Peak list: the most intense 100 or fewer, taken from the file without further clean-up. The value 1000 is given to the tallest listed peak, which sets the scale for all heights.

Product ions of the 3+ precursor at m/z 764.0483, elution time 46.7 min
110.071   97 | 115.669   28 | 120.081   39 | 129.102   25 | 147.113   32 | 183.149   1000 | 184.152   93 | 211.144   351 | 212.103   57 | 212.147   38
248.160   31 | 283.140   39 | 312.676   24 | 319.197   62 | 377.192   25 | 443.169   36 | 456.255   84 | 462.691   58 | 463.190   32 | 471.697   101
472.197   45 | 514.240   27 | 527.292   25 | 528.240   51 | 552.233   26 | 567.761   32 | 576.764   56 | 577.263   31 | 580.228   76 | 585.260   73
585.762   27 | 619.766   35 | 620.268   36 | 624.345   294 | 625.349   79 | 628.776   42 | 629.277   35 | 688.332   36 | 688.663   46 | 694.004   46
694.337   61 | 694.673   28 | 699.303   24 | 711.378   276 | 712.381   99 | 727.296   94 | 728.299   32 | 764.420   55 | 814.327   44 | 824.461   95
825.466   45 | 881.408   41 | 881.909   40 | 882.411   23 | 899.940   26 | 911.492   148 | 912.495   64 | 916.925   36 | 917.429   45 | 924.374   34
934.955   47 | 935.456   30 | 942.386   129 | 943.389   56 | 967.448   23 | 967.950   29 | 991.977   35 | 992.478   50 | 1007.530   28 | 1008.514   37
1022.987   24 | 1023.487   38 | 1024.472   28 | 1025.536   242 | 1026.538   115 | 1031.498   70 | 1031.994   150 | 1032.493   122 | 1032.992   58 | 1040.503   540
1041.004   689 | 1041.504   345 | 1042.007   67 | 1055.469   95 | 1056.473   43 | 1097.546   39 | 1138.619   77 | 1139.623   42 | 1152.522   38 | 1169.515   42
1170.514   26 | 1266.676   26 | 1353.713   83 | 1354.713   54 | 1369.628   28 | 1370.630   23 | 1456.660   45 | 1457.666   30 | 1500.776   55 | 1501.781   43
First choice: PLPNAC[+57.0215]HFSQINSLSPAHATK
Assignment confidence: 99%
Molecular formula: C100H156N30O30S | Calculated monoisotopic mass: 2289.1324 Da | Precursor error: -4.1 ppm | Explained intensity: 79% | Cleavages seen: 17 of 20 | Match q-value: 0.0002 | Precursor neutral mass: 2289.123 Da
Identified fragments:
mz,ion
147.113,y1
248.160,y2
319.197,y3
456.255,y4
527.292,y5
624.345,y6
312.676,y6++
711.378,y7
824.461,y8
911.492,y9
1025.536,y10
1138.619,y11
1266.676,y12
1353.713,y13
1500.776,y14
934.955,y17++
991.977,y18++
1040.503,y19++
694.004,y19+++
211.144,b2
1024.472,b9
1152.522,b10
576.764,b10++
129.102,y1-H2O
1007.530,y10-H2O
1008.514,y10-NH3
1031.498,y19-H2O++
1031.994,y19-NH3++
567.761,b10-H2O++
183.149,a2
212.103,int. PN
283.140,int. PNA
377.192,int. PAHA
443.169,int. PNAC[+57.0215]
580.228,int. PNAC[+57.0215]H
727.296,int. PNAC[+57.0215]HF
110.071,imm H
120.081,imm F
184.152,a2 isotope
212.147,b2 isotope
577.263,b10++ isotope
625.349,y6 isotope
694.337,y19+++ isotope
694.673,y19+++ 2nd isotope
712.381,y7 isotope
728.299,int. PNAC[+57.0215]HF isotope
825.466,y8 isotope
912.495,y9 isotope
935.456,y17++ isotope
992.478,y18++ isotope
1026.538,y10 isotope
1032.493,y19-NH3++ isotope
1032.992,y19-NH3++ 2nd isotope
1041.004,y19++ isotope
1041.504,y19++ 2nd isotope
1042.007,y19++ 3rd isotope
1139.623,y11 isotope
1354.713,y13 isotope
1501.781,y14 isotope

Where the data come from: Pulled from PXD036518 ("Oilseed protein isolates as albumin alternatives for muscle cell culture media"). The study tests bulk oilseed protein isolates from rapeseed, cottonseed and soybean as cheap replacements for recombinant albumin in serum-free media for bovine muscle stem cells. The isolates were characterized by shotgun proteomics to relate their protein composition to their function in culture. Alkaline extraction (pH 12.5), acid precipitation (pH 4.5), resolubilization at pH 7.2, 3 kDa ultrafiltration; DTT/IAA, S-trap trypsin digestion; nanoLC C18 100-min gradient, Orbitrap Exploris 480 DDA. Experimental condition: organism: Brassica napus; material: rapeseed protein isolate; extract: alkaline extraction, acid precipitation, soluble at pH 7.2, ultrafiltration 3 kDa. Protease for the digest: trypsin. Tandem mass spectra were obtained on Orbitrap Exploris 480 by means of HCD fragmentation.